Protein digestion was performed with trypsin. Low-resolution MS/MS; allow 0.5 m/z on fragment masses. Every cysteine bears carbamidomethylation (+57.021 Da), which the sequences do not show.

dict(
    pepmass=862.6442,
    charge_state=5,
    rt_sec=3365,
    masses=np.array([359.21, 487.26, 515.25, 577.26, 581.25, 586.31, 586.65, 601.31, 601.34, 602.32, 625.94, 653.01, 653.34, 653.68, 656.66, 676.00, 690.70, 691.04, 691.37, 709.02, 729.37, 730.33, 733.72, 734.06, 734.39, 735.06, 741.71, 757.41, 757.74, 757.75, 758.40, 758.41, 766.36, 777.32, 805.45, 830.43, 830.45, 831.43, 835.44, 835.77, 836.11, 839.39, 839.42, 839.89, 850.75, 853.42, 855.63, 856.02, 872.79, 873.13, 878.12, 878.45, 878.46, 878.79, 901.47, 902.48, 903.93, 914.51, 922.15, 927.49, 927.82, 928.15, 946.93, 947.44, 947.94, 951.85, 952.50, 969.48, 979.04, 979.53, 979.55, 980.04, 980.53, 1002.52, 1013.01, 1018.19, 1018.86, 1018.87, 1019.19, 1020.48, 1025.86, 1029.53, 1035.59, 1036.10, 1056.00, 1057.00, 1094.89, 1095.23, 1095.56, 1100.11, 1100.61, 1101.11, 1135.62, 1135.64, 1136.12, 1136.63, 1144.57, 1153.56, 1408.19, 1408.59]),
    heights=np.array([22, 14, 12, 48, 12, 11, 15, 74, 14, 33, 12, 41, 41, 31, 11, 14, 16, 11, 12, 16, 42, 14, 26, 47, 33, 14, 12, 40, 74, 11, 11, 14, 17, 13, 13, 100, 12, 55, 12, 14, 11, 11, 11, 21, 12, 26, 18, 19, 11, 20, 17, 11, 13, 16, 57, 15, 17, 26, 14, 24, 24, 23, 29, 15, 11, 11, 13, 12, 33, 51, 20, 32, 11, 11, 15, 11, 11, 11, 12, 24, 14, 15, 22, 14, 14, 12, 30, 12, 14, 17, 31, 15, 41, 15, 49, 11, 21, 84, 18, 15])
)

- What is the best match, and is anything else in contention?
  AMKQVAGKLKLELAQFAELEAFSQFASDLDQATQNQLAR
Posterior probability: 0.99

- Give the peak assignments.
  y3: 359.21
y4: 487.26
y5: 601.31
y6: 729.37
y7: 830.43
y8: 901.47
y9: 1029.53
y10: 1144.57
b9: 927.49
b14^2: 741.71
b15^2: 805.45
b17^2: 914.51
b18^2: 979.04
b19^2: 1035.59
b20^2: 1100.61
b20^3: 734.06
b21^2: 1136.12
b21^3: 757.74
y19^2 or b29^3: 1056.00
y6 13C: 730.33
y8 13C: 902.48